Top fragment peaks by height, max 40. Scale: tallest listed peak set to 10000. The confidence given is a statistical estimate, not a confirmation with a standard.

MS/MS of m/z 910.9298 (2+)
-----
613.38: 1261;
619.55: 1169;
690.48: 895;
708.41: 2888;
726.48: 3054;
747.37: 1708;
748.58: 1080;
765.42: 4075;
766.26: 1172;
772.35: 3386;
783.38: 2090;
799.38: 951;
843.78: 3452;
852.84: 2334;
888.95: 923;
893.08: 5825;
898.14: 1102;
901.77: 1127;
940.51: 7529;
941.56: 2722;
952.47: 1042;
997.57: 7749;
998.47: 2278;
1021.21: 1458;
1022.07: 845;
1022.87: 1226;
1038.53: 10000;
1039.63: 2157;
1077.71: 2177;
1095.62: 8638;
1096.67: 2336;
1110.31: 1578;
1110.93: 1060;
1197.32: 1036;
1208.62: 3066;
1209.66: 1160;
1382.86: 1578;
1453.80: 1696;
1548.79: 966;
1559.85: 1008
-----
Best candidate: GPAAAASSLGPAAS[Phospho]QELSR
Estimated confidence: tentative, 60%
Alternatives: GPAAAASSLGPAASQELS[Phospho]R - tentative, 40%
Matched peaks (first sequence):
799.38 y6
941.56 y8
1038.53 y9
1095.62 y10
1208.62 y11
1382.86 y13
1453.80 y14
613.38 b8
726.48 b9
783.38 b10
1559.85 b17
940.51 y9-H3PO4
997.57 y10-H3PO4
708.41 b9-H2O
765.42 b10-H2O
1548.79 b18-H3PO4
766.26 b10-H2O isotope
998.47 y10-H3PO4 isotope
1039.63 y9 isotope
1096.67 y10 isotope
1209.66 y11 isotope

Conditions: The study asks which phosphorylation events depend on the kinase TAR1 in Chlamydomonas reinhardtii under photoautotrophic nitrogen-deficient conditions with air containing 5% CO2. Wild type, the tar1-1 mutant and a third line (C1, probably a complemented line) were sampled at 0, 0.5 and 6 h, with four replicates each, for phosphoproteomics. Experimental condition: organism: Chlamydomonas reinhardtii; material: cells; genotype: tar1-1 mutant; medium: photoautotrophic, nitrogen-deficient, air with 5% CO2. Proteins were subjected to digestion with trypsin. Instrument | LTQ Orbitrap. Fragment masses are of low resolution, good to about 0.5 m/z.